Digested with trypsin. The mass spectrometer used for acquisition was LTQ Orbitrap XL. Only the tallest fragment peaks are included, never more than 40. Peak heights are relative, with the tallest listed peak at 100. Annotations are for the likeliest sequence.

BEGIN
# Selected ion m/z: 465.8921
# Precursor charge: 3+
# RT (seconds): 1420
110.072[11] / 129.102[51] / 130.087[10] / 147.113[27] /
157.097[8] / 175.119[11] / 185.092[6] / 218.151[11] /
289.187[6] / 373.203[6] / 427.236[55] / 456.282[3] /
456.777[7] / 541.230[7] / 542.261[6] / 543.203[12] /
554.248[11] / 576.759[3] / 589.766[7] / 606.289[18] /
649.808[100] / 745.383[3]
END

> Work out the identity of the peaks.
y1 = 147.113, y2 = 218.151, y3 = 289.187, y8^2 = 427.236, y10^2 = 542.261, y11^2 = 606.289, y12^2 = 649.808, b2 = 185.092, b5 = 543.203, b10^2 = 554.248, b11^2 = 589.766, y1-18 = 129.102, y1-17 = 130.087, a2 = 157.097, imm H = 110.072

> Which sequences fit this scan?
PSQDDAREAHAAK (secure)

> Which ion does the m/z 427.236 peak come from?
Peak m/z 427.236 -> y8^2: the last 8 residues (AREAHAAK), charge 2+.

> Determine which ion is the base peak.
Identity of m/z 649.808: y12^2 - the last 12 residues (SQDDAREAHAAK), charge 2+.

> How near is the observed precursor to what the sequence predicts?
The error is +0.4 ppm relative to the theoretical m/z of 465.8919.